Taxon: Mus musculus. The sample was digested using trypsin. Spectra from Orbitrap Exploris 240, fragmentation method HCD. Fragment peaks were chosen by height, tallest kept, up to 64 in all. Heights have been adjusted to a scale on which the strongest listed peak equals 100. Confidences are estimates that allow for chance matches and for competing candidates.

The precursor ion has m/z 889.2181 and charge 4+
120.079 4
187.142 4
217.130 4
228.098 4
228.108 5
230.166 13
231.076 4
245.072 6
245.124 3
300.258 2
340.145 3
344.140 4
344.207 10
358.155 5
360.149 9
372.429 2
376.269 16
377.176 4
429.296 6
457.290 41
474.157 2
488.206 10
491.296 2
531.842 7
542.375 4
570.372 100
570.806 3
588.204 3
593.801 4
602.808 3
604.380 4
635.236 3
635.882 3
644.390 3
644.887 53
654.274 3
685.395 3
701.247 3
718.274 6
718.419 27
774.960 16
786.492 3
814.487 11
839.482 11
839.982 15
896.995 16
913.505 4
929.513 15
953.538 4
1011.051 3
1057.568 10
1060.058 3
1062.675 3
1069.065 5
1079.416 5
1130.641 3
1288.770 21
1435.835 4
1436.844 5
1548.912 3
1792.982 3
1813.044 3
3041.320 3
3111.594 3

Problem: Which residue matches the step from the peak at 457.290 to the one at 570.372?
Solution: The match is leucine or isoleucine (L/I): gap 113.082, residue mass 113.084.

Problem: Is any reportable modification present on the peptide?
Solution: Yes, the peptide has a TMT 6/10/11-plex tag on the N-terminus, oxidation on M8, deamidation on N14, a TMT 6/10/11-plex tag on K21 and a TMT 6/10/11-plex tag on K24.

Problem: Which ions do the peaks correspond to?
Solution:
120.079,imm F
217.130,internal PF-CO
230.166,whole tag
245.072,internal N[+0.9840]E
245.124,internal PF
340.145,internal LN[+0.9840]E-H2O
344.140,internal IDD
344.207,b1
358.155,internal LN[+0.9840]E
360.149,internal PFD
376.269,y1
429.296,a2
457.290,b2
488.206,internal PFDQ
491.296,y2
531.842,y5^2
542.375,a3
570.372,b3
604.380,y3
635.236,internal PFDQM[+15.9949]
635.882,y7-H2O^2
644.887,y7^2
685.395,internal PETK[+229.1629]
718.419,y8^2
774.960,y9^2
786.492,a5
814.487,b5
839.482,y10^2
839.982,y10^2 13C
896.995,y11^2
913.505,internal PETK[+229.1629]LD
929.513,b6
953.538,y12^2
1011.051,y13^2
1057.568,b7
1060.058,y14-NH3^2
1062.675,y5
1288.770,y7
1435.835,y8
1436.844,y8 13C
1548.912,y9
1792.982,y11

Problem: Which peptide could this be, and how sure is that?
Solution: [+229.1629]-NIIPFDQM[+15.9949]TIDDLN[+0.9840]EIFPETK[+229.1629]LDK[+229.1629] [confident]

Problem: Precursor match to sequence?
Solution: Calculated m/z 889.2293 implies an error of -12.6 ppm.